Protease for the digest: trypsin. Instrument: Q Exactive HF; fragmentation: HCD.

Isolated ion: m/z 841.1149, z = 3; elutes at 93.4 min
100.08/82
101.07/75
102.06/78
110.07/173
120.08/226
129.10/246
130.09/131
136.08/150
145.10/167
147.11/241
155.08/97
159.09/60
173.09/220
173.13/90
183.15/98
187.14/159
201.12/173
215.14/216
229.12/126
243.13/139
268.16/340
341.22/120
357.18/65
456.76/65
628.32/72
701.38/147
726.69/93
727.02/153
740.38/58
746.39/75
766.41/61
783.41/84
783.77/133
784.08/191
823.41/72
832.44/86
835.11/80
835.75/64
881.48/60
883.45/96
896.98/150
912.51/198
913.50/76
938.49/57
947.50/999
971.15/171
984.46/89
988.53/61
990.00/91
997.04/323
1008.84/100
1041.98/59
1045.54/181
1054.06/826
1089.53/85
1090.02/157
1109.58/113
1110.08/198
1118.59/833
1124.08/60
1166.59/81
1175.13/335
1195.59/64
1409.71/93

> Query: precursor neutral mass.
2520.323 Da, obtained as 3 × (m/z − 1.00728).

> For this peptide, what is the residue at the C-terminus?
Lysine [K].

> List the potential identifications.
* ATLENVTNLRPVGEDFRWYLK	99%

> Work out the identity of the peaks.
947.50,y15++
1118.59,y18++
1054.06,y17++
268.16,b3-H2O+
1175.13,y19++
997.04,y16++
129.10,y1-H2O+
147.11,y1+
120.08,Imm-F
173.09,b2+
215.14,internal-TL
912.51,y6+
1110.08,y18-NH3++
1045.54,y17-NH3++
201.12,internal-VT
145.10,a2+
187.14,internal-TL-CO
136.08,Imm-Y
896.98,y14++
243.13,internal-LE
130.09,y1-NH3+
1109.58,y18-H2O++
155.08,b2-H2O+
1409.71,y11+
173.13,internal-VT-CO
783.41,y12++
1166.59,y19-NH3++
835.11,prec-H2O+++
102.06,Imm-E
628.32,b6+
357.18,internal-LEN
456.76,y6++
1195.59,y9-H2O+
988.53,y16-NH3++
159.09,Imm-W
938.49,b9-H2O+

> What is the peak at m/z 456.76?
The peak at m/z 456.76 belongs to y6++, i.e. the last 6 residues (FRWYLK), charge 2+.

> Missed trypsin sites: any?
The count is 1, after R17.

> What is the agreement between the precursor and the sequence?
The calculated m/z equals 841.1114; accordingly, the error equals +4.1 ppm.